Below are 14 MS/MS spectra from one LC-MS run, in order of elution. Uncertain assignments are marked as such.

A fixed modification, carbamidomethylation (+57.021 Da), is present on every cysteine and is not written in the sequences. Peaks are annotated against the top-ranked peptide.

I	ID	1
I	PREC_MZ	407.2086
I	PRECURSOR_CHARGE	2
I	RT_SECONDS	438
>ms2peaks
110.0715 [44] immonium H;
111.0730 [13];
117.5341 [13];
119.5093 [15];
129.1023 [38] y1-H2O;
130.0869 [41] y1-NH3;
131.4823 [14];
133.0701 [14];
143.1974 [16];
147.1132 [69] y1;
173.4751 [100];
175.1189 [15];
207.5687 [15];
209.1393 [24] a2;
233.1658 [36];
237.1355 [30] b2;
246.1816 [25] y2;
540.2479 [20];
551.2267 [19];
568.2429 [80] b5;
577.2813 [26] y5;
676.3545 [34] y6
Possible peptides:
* HVDSEVK: 0.75
* another sequence or form: 0.25

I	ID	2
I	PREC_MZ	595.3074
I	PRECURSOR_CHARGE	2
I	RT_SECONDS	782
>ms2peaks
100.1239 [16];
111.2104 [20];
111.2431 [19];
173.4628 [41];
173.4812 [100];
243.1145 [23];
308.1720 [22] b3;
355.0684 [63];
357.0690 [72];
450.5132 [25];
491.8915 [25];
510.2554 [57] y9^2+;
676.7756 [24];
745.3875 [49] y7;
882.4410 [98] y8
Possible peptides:
* AVHHEDAVGVR: 0.90
Modified residues: none | Mass error: +0.2 ppm | Matched intensity: 35% | Bonds covered: 3 of 10 | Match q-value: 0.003

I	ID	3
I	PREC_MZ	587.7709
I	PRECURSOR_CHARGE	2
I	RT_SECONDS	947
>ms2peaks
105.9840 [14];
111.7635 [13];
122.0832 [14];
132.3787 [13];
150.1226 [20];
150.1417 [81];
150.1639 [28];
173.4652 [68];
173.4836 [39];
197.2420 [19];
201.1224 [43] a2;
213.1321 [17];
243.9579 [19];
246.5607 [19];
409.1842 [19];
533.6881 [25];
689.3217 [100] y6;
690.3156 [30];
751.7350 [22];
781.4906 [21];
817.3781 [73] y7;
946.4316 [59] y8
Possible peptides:
* DLEQGEEQAR: 0.85
* another sequence or form: 0.15
Modified residues: none | Mass error: +0.9 ppm | Matched intensity: 36% | Bonds covered: 3 of 9 | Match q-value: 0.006

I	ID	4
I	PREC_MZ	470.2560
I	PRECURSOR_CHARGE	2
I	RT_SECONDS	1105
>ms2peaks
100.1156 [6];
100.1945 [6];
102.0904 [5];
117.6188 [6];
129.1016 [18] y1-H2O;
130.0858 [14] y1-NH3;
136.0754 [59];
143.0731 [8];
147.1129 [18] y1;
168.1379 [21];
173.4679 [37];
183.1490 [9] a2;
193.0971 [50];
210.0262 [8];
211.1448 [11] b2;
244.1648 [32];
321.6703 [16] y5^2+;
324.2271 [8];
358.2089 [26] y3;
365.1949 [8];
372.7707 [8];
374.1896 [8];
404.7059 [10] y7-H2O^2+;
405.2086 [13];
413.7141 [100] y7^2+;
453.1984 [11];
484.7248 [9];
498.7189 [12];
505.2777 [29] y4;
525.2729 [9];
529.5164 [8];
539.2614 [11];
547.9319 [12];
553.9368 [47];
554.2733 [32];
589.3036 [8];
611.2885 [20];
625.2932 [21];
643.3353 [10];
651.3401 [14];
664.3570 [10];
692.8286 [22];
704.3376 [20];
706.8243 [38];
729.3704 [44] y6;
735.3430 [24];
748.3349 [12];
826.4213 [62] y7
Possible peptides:
* IPSHFPNK: 0.95
Modified residues: none | Mass error: +0.0 ppm | Matched intensity: 36% | Bonds covered: 6 of 7 | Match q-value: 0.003

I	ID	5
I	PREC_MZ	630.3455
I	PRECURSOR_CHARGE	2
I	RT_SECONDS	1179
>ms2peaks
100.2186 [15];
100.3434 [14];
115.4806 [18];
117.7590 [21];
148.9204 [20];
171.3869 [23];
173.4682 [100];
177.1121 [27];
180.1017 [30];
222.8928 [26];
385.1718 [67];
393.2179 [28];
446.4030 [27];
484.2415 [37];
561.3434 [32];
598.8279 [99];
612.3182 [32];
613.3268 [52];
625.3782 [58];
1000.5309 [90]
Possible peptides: no peptide assigned

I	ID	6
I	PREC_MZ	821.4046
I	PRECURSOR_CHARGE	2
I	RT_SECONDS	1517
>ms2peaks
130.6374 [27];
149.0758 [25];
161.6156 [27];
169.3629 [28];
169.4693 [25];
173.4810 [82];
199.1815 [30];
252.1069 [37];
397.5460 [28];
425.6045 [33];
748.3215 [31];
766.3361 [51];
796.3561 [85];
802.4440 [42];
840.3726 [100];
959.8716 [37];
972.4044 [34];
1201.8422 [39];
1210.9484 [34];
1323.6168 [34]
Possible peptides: unassigned

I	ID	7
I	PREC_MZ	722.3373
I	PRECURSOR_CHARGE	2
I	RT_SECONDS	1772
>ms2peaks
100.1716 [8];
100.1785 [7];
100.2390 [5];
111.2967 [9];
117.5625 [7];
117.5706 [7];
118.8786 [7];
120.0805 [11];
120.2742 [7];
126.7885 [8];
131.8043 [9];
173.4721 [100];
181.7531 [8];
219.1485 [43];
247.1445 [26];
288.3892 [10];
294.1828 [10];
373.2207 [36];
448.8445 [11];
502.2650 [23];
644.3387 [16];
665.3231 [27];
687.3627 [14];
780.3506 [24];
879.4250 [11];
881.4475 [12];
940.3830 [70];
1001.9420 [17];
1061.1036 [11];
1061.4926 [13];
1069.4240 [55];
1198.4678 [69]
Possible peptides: unassigned
Some peaks fit a peptide that may have been co-isolated: VFEECDYEPTR, 2+, precursor 722.81. Ions: b2 247.1445, y3 373.2207, y4 502.2650, y5 665.3231, y6 780.3506, y7 940.3830, y8 1069.4240, y9 1198.4678

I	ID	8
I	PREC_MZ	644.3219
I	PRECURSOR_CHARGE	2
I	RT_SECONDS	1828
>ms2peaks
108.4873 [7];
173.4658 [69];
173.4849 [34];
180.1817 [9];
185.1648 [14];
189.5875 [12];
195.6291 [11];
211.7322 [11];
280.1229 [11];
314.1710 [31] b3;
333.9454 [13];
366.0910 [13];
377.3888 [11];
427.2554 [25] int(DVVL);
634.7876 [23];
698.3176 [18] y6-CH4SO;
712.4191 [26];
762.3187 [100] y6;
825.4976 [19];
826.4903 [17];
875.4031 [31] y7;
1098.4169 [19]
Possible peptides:
* VDVVLPDNM[Oxidation]NR: 0.85
* another sequence or form: 0.15
Modified residues: oxidation on M9 | Mass error: +0.3 ppm | Matched intensity: 39% | Bonds covered: 3 of 10 | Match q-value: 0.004

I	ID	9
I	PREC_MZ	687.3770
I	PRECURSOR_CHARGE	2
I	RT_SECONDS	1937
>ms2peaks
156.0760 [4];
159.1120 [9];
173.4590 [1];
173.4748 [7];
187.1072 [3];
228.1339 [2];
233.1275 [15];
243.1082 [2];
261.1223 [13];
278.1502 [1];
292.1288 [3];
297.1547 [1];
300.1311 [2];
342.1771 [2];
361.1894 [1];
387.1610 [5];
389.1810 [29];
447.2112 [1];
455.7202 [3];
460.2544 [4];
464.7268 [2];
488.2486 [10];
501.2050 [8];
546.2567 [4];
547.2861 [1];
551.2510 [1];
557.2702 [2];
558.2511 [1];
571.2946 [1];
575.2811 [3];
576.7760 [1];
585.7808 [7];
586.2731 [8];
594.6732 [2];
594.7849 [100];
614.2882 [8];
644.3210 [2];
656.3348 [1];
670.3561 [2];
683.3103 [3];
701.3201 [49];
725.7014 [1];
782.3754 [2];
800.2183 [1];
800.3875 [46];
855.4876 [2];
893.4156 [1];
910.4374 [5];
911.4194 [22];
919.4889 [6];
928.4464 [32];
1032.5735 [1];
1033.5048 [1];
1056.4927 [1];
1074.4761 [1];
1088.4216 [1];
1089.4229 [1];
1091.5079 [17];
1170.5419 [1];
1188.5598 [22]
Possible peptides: no reliable match

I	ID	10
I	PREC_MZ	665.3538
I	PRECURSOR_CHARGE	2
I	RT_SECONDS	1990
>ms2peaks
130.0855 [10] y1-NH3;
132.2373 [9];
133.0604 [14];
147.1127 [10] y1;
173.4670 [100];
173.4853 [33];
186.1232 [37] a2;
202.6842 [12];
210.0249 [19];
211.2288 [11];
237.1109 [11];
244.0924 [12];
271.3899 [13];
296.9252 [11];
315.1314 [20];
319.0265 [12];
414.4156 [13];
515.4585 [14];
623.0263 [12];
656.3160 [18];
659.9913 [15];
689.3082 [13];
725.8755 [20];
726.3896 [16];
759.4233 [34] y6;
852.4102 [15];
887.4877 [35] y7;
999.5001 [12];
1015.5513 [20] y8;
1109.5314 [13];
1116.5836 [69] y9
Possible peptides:
* NVTQQEIEQLK: 0.95
Modified residues: none | Mass error: -0.4 ppm | Matched intensity: 33% | Bonds covered: 5 of 10 | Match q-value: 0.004

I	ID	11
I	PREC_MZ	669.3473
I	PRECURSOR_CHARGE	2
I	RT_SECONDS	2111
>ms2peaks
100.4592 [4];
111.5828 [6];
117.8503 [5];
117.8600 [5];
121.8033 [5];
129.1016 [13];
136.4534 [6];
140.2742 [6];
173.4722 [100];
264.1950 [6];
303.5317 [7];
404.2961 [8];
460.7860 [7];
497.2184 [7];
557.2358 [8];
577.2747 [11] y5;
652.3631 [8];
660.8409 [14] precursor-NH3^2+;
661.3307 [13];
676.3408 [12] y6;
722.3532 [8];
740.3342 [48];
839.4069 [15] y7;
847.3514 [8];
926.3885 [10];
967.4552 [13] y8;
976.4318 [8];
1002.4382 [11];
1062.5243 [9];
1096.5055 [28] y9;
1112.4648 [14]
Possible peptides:
* KLEQYVAEMAR: 0.98
Modified residues: none | Mass error: -0.7 ppm | Matched intensity: 22% | Bonds covered: 5 of 10 | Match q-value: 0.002

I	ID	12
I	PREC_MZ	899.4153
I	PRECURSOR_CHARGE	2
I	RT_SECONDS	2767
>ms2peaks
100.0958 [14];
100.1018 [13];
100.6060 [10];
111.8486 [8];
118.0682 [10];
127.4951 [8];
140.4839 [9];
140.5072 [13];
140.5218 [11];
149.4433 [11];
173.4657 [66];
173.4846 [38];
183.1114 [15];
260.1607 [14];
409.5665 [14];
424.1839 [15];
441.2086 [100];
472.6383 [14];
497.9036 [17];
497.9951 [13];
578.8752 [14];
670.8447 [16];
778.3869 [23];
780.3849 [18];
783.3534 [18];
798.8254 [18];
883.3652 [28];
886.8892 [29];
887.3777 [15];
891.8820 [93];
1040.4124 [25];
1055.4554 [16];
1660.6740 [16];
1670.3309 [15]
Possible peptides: not identified

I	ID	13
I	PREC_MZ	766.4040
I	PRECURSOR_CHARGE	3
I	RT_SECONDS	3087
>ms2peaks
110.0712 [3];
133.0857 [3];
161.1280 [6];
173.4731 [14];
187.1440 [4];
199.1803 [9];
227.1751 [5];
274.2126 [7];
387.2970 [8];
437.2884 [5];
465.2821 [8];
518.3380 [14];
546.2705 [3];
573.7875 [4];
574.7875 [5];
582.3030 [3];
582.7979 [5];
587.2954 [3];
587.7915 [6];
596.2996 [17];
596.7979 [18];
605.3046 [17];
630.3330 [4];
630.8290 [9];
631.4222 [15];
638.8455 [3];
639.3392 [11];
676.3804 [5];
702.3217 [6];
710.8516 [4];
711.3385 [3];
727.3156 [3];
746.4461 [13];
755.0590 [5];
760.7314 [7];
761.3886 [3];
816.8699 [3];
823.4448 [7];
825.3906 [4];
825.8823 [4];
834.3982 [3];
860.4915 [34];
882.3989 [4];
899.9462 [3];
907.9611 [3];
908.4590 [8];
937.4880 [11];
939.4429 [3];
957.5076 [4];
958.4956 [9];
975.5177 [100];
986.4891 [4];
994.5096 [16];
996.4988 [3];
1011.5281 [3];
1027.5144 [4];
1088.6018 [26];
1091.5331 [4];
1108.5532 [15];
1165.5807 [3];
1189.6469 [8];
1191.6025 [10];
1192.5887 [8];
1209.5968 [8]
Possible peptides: not identified

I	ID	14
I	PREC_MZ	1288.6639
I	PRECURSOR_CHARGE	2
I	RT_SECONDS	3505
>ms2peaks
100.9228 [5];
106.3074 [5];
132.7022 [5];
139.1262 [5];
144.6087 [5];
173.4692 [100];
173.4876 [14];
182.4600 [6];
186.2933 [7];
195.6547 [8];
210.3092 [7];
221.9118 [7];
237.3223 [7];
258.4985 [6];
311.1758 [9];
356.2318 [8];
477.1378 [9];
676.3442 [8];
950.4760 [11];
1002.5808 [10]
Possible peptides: no peptide assigned

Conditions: Organism of origin: Schizosaccharomyces japonicus. The study asks which proteins stably or transiently associate with the nuclear poly(A)-binding protein Pab2 in fission yeast Schizosaccharomyces japonicus, as part of work on Pab2's role in centromeric heterochromatin. Biotinylated proteins from a strain expressing Pab2-TurboID were compared with those from the untagged parental strain. Experimental condition: material: vegetative cells; genotype: Pab2-TurboID fusion; treatment: bait: Pab2-TurboID proximity labeling; extract: streptavidin enrichment of biotinylated proteins. Proteins were digested with trypsin. Fragmentation by HCD; spectra measured on Orbitrap Fusion.